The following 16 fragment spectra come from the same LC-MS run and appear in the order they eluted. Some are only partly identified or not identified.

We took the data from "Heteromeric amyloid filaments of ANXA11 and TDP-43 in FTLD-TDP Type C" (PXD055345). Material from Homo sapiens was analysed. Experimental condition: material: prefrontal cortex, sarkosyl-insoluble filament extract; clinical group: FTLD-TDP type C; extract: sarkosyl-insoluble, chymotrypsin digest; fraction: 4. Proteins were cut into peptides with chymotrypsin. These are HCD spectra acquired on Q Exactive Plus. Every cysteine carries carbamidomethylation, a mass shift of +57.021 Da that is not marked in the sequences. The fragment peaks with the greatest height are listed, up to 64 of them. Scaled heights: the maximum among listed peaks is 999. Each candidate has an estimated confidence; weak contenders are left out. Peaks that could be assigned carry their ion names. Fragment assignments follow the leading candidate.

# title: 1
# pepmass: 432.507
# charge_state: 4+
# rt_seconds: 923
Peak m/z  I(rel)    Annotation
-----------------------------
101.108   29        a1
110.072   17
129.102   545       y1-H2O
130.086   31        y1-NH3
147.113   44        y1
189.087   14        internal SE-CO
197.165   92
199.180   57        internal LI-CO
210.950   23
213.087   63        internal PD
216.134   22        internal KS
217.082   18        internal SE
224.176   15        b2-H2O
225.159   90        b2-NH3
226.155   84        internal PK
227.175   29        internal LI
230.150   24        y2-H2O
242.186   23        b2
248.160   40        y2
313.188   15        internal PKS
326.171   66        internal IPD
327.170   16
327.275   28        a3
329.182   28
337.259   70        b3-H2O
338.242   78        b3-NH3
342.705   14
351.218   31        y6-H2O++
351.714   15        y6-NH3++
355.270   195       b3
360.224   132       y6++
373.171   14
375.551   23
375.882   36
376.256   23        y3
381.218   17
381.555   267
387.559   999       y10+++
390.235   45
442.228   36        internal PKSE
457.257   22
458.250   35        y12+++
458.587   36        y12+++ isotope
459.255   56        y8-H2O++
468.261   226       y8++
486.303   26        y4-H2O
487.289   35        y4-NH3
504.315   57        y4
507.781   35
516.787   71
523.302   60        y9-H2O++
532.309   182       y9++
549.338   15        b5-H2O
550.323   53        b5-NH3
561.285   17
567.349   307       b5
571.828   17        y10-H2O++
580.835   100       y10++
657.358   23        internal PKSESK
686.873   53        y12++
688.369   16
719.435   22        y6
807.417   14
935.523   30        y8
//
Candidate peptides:
- KLIPDPKSESKQKTK: confident

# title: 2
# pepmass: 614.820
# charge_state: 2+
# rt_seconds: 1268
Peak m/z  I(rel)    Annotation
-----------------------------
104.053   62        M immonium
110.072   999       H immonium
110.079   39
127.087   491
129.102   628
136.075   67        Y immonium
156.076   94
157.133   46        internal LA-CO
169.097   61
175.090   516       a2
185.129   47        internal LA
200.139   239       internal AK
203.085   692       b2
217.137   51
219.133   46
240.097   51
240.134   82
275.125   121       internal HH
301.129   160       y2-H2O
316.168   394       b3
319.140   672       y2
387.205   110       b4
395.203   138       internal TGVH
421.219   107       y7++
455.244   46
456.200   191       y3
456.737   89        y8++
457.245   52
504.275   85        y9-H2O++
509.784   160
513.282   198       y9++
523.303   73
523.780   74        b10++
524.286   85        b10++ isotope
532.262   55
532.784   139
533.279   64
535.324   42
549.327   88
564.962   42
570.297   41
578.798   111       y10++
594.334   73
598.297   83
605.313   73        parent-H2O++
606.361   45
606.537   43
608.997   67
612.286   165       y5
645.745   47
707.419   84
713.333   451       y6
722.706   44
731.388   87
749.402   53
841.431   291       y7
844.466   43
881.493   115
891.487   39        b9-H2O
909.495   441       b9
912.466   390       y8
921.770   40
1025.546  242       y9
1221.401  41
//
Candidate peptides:
- AMLAKTGVHHY as its M+1 isotope: confident

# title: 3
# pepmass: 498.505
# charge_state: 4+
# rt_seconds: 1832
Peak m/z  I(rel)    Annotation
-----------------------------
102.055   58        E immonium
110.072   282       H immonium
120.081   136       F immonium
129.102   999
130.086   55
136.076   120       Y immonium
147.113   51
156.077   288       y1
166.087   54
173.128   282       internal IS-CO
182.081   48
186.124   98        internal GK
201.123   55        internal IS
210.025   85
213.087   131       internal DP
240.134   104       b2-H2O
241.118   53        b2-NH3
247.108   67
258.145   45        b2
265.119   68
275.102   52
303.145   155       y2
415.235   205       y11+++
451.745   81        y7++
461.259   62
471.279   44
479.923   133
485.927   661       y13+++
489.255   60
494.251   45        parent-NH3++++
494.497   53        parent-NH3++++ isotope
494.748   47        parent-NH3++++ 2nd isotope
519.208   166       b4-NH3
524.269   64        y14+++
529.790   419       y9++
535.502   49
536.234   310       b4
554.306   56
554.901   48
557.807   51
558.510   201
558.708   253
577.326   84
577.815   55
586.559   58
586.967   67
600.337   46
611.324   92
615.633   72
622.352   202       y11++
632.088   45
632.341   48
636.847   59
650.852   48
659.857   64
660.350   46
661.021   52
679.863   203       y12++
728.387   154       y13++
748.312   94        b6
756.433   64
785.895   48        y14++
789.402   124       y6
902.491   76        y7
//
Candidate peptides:
- KEYDPDGKGVISKRDFH: confident

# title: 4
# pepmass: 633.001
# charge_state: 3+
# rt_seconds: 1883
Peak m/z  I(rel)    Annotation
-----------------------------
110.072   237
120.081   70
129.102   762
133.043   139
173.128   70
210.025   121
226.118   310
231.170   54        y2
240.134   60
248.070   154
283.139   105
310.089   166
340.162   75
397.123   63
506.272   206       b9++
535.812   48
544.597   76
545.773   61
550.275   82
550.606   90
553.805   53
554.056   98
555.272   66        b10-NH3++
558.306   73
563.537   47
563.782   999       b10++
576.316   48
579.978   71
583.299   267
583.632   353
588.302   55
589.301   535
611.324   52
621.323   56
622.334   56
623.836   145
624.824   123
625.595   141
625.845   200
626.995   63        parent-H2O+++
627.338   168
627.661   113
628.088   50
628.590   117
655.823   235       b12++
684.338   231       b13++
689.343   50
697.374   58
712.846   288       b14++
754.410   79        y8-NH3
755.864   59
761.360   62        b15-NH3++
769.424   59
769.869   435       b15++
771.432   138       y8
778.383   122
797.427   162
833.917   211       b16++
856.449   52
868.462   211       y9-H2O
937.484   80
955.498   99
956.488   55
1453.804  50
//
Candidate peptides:
- RITRPGNTDDPSGGNKVL: fairly confident

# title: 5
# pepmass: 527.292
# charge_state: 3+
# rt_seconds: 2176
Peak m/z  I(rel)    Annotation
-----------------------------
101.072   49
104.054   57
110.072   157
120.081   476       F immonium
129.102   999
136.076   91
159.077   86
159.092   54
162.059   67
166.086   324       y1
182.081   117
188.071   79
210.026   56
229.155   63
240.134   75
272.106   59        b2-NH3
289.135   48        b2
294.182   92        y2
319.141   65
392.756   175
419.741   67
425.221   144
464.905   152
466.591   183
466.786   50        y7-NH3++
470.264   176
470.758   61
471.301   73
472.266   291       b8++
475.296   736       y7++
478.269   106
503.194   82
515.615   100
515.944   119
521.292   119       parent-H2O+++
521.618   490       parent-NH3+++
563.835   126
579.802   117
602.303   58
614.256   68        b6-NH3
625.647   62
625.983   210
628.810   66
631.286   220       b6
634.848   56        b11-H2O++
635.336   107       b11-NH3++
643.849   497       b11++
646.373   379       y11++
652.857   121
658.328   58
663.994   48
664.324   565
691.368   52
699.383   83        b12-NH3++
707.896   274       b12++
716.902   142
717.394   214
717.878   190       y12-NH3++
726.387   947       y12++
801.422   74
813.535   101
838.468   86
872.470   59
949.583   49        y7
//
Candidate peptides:
- KCGGIDKR(me2)TIEKF: leaning
- KCGGIDK(me2)RTIEKF: doubtful
Same sequence; the site is what is uncertain.

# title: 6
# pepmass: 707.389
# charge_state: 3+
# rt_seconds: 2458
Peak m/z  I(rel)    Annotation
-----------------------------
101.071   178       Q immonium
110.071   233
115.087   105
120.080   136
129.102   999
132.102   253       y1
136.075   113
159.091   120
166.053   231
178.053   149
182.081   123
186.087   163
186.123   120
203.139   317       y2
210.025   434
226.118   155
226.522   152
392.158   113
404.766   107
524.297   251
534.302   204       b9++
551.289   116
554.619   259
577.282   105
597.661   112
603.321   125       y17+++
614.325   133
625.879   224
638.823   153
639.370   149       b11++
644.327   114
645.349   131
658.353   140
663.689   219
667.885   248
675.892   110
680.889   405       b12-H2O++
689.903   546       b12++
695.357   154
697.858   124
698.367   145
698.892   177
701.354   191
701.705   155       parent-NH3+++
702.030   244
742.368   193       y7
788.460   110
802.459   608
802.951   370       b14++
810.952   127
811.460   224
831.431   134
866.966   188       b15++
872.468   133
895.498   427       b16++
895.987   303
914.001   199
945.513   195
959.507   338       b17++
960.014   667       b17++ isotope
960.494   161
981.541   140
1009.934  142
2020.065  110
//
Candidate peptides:
- RRLKEQGQAPITPQ(deam)QGQAL: tentative
- RRLKEQGQAPITPQQ(deam)GQAL: doubtful
Same sequence; the site is what is uncertain.

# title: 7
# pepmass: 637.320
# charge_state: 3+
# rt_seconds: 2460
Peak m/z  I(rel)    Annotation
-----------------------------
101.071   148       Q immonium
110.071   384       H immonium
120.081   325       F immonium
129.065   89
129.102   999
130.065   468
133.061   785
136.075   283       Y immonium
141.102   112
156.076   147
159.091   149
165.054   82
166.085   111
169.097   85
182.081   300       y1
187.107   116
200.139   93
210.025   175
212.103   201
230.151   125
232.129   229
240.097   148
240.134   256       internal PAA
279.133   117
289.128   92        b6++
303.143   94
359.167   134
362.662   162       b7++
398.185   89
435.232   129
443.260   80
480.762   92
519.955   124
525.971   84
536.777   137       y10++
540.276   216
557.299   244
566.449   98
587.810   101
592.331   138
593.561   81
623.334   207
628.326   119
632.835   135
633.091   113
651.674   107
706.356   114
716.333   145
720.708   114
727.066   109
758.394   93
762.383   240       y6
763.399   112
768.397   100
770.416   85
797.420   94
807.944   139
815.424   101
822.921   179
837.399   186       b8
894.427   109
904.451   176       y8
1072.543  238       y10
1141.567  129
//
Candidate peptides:
- THSGGHFIPAAAPQRQAY as its M+1 isotope: fairly confident

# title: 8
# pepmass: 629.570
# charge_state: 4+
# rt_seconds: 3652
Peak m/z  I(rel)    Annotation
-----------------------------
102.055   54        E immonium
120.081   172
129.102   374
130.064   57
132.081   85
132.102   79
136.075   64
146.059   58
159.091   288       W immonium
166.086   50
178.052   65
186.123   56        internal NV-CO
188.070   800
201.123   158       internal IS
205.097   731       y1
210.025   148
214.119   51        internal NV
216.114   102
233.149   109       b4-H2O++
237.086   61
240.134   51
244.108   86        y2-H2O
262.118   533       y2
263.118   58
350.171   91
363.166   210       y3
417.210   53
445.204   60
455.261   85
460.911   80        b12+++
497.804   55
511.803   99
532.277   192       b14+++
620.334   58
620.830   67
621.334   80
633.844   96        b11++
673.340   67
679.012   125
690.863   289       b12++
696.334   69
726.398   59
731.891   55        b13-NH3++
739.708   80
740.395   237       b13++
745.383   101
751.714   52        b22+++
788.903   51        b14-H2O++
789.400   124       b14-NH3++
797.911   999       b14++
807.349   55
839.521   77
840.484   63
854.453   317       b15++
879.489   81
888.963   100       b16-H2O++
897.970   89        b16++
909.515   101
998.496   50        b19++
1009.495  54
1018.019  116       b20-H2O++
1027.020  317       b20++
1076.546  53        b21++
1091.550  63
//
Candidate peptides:
- RKTPVKEPNSENVDISSGGGVTGW as its M+1 isotope: confident

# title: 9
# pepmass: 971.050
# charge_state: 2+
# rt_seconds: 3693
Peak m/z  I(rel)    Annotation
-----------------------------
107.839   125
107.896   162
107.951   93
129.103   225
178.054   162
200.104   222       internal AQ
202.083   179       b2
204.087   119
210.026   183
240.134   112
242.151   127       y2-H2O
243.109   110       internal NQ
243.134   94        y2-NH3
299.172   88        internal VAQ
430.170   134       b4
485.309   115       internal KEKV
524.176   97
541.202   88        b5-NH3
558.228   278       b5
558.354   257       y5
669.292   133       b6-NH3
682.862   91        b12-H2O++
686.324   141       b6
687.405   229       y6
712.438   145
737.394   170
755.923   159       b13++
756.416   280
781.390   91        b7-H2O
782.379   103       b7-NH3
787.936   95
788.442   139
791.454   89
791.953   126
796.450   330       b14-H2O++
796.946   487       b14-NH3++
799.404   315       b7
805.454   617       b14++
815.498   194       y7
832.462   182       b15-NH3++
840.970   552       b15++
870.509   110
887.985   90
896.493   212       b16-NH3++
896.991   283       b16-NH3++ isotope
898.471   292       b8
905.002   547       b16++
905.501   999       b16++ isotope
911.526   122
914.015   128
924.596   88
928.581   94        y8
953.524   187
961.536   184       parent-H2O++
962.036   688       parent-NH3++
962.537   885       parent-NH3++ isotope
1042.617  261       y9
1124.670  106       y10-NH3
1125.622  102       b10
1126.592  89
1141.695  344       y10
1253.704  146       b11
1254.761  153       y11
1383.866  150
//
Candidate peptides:
- NSNNQKIVNLKEKVAQL as its M+1 isotope: confident

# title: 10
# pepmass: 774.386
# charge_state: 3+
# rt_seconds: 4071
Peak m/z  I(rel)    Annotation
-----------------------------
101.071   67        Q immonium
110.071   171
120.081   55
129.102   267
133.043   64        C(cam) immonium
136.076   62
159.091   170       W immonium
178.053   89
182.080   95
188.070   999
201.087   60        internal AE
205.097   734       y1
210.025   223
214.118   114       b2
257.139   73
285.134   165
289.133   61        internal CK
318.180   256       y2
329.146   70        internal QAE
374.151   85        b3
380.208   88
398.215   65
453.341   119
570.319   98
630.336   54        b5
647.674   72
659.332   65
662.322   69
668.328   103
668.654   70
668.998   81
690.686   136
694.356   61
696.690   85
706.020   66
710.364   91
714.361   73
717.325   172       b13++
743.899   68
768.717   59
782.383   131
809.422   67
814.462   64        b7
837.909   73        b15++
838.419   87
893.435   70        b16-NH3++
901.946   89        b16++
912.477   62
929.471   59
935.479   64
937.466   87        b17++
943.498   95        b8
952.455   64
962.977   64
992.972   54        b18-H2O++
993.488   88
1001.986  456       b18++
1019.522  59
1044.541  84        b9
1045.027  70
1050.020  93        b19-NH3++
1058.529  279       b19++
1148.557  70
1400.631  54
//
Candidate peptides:
- VNCKKALETCGGDLKQAEIW as its M+1 isotope: confident

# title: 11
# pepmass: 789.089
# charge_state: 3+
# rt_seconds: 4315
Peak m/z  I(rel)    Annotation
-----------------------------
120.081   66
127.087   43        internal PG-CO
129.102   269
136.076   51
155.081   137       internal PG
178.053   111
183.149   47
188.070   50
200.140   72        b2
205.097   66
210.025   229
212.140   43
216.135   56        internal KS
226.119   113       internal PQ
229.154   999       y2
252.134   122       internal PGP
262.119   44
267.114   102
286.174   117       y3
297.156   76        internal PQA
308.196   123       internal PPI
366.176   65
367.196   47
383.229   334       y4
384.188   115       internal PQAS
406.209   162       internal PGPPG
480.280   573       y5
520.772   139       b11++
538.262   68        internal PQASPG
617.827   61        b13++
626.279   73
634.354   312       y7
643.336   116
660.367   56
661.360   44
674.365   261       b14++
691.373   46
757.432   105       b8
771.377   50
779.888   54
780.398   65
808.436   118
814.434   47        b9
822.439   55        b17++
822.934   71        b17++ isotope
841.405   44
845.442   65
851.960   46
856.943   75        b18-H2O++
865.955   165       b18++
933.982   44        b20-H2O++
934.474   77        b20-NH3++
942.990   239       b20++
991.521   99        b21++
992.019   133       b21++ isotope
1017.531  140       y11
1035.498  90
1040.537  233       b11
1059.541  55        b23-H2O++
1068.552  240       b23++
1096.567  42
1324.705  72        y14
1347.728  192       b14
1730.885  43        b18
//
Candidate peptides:
- AKSKPGSTGPEPPIPQASPGPPGPL as its M+1 isotope: confident

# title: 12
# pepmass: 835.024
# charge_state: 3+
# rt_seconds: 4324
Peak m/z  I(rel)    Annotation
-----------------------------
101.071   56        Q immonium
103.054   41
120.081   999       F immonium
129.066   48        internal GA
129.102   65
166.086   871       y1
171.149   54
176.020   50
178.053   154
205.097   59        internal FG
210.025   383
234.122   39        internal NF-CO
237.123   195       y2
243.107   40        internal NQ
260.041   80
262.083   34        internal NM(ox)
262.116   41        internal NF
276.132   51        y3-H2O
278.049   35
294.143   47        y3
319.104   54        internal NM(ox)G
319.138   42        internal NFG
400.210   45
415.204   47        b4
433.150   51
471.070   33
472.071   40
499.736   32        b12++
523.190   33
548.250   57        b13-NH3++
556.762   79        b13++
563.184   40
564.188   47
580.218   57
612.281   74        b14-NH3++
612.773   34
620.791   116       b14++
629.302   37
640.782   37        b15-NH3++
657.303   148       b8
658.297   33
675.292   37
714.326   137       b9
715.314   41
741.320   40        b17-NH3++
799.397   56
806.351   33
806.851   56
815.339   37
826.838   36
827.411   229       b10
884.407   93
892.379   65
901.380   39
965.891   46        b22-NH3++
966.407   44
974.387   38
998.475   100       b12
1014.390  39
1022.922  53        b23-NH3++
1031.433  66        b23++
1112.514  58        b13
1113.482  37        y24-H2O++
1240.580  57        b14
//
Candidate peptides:
- GNSRGGGAGLGNNQGSNM(ox)GGGMNFGAF as its M+1 isotope: tentative
- GNSRGGGAGLGNNQGSNMGGGM(ox)NFGAF as its M+1 isotope: tentative
Same sequence; the site is what is uncertain.

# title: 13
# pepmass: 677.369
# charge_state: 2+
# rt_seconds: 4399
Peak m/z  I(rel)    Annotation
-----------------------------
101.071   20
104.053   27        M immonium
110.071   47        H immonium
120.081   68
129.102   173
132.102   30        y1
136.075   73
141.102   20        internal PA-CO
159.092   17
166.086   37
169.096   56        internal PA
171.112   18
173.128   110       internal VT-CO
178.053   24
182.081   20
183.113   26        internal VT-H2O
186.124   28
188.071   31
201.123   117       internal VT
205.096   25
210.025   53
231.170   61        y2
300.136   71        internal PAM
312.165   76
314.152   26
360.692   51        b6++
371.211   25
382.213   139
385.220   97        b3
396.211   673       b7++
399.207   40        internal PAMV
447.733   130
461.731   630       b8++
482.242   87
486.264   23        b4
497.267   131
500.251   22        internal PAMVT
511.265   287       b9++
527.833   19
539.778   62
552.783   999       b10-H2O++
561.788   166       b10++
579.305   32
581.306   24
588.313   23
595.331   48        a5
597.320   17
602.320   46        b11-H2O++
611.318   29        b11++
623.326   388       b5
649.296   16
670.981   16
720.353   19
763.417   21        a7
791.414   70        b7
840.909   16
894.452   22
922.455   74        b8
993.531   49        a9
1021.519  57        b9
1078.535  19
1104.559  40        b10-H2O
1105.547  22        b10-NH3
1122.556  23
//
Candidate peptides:
- RLDTHPAMVTVL as its M+1 isotope: confident

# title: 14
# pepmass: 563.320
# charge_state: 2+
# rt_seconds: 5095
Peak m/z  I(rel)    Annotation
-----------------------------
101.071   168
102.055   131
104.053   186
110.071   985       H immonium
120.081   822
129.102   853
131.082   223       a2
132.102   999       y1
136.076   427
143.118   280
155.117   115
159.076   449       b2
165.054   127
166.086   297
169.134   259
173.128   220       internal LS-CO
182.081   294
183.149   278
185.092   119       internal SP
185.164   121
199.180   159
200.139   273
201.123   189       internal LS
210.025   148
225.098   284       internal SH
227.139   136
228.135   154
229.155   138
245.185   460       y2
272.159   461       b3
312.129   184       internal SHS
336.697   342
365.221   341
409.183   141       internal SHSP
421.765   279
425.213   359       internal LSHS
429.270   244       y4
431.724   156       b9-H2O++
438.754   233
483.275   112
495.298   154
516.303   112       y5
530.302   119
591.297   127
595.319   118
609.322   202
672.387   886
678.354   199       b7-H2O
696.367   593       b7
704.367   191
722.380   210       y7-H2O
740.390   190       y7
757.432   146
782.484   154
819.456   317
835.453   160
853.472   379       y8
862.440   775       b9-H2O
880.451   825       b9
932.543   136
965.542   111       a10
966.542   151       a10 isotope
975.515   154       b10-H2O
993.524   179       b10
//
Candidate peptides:
- TGILSHSPSLL as its M+1 isotope: confident

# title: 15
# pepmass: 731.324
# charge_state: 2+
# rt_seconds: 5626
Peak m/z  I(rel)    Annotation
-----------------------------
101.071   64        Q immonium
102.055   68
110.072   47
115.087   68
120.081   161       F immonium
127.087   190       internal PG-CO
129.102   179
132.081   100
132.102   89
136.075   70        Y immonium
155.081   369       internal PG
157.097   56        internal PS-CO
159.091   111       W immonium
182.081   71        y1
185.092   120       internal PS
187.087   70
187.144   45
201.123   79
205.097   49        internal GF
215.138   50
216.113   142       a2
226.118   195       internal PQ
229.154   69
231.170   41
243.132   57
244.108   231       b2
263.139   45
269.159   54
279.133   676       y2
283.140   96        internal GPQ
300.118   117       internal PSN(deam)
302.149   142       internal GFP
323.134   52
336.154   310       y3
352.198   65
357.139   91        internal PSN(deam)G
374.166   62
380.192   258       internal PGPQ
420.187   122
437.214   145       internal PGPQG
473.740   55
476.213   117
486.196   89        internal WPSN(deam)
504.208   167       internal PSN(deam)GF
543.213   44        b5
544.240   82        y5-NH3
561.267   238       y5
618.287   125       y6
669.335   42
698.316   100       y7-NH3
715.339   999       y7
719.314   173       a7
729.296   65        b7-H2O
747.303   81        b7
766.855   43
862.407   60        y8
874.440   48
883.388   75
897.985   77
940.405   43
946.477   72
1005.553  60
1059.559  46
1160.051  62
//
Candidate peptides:
- GWPSN(deam)GFPGPQGPY: fairly confident

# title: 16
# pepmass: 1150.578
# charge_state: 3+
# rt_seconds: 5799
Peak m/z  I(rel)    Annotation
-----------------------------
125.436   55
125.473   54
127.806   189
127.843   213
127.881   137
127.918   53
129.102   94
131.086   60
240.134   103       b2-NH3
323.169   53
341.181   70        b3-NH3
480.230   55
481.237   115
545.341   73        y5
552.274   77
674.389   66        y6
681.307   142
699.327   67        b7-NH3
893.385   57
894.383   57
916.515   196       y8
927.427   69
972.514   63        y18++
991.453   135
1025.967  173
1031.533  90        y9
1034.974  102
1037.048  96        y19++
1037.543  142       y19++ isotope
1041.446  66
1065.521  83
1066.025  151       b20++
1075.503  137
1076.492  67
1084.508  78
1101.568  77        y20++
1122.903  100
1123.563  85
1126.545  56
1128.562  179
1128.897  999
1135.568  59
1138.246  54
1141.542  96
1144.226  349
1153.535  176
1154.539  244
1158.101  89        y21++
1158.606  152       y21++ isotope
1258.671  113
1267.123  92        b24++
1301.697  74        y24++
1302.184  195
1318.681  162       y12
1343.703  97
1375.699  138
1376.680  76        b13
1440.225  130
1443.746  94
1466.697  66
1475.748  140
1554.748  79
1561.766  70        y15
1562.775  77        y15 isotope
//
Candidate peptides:
- QKTGTAEMSSILEERILGADTSVDLEETGRVL as its M+1 isotope: fairly confident
- Q(deam)KTGTAEMSSILEERILGADTSVDLEETGRVL: doubtful
Deamidation and a 13C precursor both add about 1 Da.